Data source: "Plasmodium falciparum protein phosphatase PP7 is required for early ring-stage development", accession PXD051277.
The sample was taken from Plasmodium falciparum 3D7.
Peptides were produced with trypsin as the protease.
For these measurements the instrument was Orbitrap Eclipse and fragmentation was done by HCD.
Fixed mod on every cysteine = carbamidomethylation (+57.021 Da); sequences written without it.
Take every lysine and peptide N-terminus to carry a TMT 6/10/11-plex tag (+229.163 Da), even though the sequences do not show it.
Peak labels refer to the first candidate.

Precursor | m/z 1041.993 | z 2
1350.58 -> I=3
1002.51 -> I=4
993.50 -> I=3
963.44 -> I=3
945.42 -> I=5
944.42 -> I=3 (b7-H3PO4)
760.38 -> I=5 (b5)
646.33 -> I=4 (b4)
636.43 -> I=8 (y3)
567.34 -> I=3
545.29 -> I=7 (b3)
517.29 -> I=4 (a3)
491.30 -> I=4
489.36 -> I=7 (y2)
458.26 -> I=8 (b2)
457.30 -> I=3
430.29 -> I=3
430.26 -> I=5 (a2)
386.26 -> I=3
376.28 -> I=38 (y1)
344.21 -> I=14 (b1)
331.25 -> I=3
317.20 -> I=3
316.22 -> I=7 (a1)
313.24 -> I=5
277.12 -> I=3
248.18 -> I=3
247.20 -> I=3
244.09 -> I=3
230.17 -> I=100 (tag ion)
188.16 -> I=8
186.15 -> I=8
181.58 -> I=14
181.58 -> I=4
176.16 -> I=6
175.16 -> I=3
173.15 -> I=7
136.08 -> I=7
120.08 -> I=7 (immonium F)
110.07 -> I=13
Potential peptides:
1. NNSTNS[Phospho]DEFEFLK, confident, 99%
Calculated monoisotopic mass: 2081.9713 Da
Share of listed intensity explained: 63%
Protein: Protein phosphatase, putative (PF3D7_0615900, A0A5K1K895)
Position in protein: 812-824
Precursor neutral mass: 2081.971 Da